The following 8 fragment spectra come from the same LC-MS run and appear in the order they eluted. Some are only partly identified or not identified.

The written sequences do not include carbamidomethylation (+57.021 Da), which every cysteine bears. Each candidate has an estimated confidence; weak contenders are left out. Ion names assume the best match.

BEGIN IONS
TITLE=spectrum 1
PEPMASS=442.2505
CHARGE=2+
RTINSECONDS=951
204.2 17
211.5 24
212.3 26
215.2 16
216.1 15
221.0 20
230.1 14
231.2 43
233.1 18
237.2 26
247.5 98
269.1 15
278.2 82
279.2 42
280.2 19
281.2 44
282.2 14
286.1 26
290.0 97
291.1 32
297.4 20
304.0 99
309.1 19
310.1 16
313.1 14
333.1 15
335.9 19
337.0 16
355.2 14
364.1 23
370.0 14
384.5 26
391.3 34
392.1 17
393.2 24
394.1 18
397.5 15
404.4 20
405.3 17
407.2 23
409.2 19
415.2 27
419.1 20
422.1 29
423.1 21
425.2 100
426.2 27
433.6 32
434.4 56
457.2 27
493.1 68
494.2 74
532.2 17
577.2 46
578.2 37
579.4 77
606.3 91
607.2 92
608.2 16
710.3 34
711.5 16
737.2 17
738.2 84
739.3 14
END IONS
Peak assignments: y2 278.2, y6^2 364.1, y3 391.3, b3 422.1, b4 493.1, b5 606.3
Best candidate: RQHAIMK - low

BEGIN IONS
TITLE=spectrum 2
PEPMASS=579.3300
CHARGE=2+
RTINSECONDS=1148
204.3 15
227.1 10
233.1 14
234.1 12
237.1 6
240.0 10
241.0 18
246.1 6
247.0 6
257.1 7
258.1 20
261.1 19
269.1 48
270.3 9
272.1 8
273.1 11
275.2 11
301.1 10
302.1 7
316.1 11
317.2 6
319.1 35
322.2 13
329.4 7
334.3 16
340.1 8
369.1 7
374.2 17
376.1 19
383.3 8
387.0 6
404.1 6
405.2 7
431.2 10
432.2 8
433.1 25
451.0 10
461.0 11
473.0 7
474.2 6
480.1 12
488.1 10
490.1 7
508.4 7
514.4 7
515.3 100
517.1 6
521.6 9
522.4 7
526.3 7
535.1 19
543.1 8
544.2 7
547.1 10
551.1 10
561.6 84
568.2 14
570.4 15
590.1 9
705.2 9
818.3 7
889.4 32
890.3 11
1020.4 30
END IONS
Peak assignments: no assignments
Best candidate: no peptide assigned

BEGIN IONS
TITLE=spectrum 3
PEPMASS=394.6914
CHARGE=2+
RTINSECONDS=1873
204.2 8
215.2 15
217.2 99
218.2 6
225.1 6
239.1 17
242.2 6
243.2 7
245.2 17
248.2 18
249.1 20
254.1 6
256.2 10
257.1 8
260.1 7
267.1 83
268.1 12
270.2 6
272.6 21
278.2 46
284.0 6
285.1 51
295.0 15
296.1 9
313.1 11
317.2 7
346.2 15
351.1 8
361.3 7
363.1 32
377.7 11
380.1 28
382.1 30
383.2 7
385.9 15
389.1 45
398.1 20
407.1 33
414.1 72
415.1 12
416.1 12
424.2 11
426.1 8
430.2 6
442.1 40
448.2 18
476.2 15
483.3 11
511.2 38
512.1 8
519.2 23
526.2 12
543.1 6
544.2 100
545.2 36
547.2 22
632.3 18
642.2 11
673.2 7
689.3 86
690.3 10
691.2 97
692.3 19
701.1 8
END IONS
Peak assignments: no assignments
Best candidate: unknown

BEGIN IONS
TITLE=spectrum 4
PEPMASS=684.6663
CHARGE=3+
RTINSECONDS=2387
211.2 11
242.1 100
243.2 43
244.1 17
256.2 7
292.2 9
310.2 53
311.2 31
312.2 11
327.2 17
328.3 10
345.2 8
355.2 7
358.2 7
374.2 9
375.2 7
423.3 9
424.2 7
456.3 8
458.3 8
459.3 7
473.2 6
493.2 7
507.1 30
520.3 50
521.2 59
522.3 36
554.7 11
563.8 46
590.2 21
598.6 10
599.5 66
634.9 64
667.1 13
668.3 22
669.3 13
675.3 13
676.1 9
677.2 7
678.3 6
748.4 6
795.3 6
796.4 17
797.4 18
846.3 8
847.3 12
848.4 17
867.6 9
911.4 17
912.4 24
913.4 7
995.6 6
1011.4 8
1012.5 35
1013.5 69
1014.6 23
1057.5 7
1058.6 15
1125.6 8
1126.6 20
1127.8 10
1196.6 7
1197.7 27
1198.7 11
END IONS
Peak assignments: no assignments
Best candidate: no reliable match

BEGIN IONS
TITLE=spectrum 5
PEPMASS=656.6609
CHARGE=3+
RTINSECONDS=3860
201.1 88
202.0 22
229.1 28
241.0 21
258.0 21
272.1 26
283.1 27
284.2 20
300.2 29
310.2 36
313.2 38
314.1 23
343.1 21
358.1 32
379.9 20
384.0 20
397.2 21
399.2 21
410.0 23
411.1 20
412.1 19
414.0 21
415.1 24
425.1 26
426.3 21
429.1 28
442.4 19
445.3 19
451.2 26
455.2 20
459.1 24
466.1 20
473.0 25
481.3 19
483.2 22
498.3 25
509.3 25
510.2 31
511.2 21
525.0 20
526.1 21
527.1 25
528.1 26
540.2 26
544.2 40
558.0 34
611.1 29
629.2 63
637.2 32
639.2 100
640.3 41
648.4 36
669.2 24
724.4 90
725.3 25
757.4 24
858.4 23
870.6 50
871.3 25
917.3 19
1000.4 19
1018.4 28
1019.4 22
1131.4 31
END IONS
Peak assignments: a2 201.1, b2 229.1, y3 451.2, b8^2 510.2, y4 637.2, y10^2 669.2, y5 724.4, y5 isotope 725.3, y13^2 870.6, b8 1018.4, b8 isotope 1019.4, b9 1131.4
Best candidate: DIQQFRDDLISWFER - low

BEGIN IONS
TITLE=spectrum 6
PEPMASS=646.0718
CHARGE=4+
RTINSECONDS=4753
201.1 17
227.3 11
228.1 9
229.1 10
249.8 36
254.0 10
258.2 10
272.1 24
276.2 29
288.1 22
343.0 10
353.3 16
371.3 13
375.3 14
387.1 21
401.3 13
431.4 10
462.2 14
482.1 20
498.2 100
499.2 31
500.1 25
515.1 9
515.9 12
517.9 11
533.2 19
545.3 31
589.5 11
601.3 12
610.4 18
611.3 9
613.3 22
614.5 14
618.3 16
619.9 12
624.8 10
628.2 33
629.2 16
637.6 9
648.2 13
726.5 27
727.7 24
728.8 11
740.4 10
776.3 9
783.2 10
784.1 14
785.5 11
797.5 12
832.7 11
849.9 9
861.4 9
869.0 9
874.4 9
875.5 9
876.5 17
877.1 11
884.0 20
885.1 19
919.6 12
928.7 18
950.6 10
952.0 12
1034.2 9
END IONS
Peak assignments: no assignments
Best candidate: unassigned

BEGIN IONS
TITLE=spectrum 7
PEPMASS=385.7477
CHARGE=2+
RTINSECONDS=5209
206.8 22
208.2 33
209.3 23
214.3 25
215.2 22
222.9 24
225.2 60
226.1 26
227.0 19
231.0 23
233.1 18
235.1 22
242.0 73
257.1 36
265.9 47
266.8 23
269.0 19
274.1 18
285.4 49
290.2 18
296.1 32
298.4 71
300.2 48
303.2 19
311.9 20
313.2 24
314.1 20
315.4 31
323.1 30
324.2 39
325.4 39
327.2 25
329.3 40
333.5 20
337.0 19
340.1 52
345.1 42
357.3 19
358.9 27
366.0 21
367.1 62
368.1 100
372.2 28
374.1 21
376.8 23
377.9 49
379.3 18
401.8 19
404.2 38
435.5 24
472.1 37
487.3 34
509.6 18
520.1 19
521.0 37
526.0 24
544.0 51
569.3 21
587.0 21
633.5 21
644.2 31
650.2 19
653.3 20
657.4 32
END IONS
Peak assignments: no assignments
Best candidate: no peptide assigned

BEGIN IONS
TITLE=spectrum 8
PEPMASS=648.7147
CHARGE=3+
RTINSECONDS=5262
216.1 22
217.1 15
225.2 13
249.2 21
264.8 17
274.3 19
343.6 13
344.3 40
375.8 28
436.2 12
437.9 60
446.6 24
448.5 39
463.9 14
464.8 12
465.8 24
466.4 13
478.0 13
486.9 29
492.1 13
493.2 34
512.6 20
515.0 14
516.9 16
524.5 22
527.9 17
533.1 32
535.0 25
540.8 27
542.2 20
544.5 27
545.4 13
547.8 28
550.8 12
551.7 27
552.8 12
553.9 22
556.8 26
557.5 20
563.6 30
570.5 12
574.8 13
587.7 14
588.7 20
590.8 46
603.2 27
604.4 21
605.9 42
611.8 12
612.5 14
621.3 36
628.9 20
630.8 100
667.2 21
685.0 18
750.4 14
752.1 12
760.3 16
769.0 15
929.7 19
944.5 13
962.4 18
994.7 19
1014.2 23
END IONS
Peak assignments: no assignments
Best candidate: unidentified

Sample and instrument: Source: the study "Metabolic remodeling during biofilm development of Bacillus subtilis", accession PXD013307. Source organism: Bacillus subtilis subsp. subtilis NCIB 3610 = ATCC 6051 = DSM 10. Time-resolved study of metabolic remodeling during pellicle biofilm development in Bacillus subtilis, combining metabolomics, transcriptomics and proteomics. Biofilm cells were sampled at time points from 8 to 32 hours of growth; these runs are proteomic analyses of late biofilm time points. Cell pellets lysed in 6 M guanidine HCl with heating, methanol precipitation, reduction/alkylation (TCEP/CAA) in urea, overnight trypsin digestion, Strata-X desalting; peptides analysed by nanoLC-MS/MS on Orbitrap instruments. Recorded for this sample: strain: NCIB 3610; material: pellicle biofilm cells; time: 28 h. Enzymatic digestion was performed using trypsin. Ion dissociation was performed by HCD. Low-resolution MS/MS; allow 0.5 m/z on fragment masses.